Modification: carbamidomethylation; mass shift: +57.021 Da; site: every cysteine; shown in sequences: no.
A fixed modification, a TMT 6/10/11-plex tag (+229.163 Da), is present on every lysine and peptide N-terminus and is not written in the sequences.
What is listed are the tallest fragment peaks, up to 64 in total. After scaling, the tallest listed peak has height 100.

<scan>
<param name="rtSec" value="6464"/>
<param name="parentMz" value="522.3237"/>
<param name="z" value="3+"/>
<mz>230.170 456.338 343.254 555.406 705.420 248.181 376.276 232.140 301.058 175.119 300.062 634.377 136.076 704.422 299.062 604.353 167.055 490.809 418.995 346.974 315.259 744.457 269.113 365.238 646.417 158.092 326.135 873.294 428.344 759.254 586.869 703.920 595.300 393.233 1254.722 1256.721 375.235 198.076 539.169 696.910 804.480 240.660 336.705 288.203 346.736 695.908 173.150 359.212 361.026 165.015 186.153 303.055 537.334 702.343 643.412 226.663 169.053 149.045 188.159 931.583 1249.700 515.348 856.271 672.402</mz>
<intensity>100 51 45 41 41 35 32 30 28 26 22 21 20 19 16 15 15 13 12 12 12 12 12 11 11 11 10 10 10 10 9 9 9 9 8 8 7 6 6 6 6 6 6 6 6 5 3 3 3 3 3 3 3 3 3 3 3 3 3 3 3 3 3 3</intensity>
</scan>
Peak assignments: y1 +K (376.276), y6 (931.583), y8^2 +QL (586.869), b1 +Y (393.233), b3 +QL (634.377), b4 +A (705.420), b5 +V (804.480), y2-NH3 (515.348), y3-NH3 (643.412), y4-NH3 (744.457), a1 (365.238), imm. Y (136.076), whole tag (230.170)
Proposed peptide: YQLAVTQRK [0.98]
Chemical formula: C65[13C]8H123N17[15N]2O18
Calculated mass: 1563.9503 Da
Error: -0.6 ppm
Explained intensity: 31%
Protein: Amine oxidase [copper-containing] 3 (AOC3, Q16853)
Protein positions: 630-638
Organism: Homo sapiens
Measured neutral mass: 1563.949 Da
Order not shown by the fragments: Q2-L3, T6-R8

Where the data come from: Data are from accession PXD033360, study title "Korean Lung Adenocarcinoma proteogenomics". Organism(s): Homo sapiens. Recorded for this sample: material: lung tissue; clinical group: never-smoker lung adenocarcinoma without EGFR or ALK alteration; extract: tryptic peptides, high-pH reversed-phase fraction, global proteome; fraction: 10. The digest was prepared with trypsin. MS instrument: Q Exactive | fragmentation: HCD.